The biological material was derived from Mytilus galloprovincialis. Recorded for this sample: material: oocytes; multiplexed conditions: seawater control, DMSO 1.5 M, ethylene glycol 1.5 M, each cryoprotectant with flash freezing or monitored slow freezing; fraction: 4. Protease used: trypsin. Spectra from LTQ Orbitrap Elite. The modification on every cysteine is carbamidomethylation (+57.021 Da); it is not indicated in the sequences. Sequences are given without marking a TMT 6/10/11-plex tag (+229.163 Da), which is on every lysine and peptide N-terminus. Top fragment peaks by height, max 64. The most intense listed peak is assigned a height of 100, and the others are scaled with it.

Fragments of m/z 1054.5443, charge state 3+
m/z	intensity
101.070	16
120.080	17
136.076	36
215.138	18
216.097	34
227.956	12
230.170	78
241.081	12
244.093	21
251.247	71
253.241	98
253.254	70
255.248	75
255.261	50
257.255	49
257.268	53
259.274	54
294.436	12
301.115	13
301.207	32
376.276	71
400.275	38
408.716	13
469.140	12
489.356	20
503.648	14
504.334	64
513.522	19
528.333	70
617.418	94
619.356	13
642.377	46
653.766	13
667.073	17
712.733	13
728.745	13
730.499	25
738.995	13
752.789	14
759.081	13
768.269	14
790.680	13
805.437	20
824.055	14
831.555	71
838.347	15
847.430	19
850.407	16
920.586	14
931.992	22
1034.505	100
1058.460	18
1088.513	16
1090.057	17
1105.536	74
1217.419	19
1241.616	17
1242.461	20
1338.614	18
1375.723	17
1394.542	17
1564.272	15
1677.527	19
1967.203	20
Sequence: AVQNYNDAYSQSQDQEFITIIQK - 99%
Precursor mass error: +0.9 ppm | Backbone bonds with an ion: 12 of 22 | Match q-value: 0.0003 | From protein: G-protein coupled receptors family 2 profile 2 domain-containing protein (MGAL_10B036646, A0A8B6GVY5)
Fragment matches: 376.276 [y1], 504.334 [y2], 617.418 [y3], 730.499 [y4], 831.555 [y5], 301.207 [b1], 400.275 [b2], 528.333 [b3], 642.377 [b4], 805.437 [b5], 1034.505 [b7], 1105.536 [b8], 1088.513 [b8-17], 1338.614 [b10-17], 301.115 [internal-NDA], 101.070 [immonium Q], 120.080 [immonium F], 136.076 [immonium Y], 230.170 [intact tag]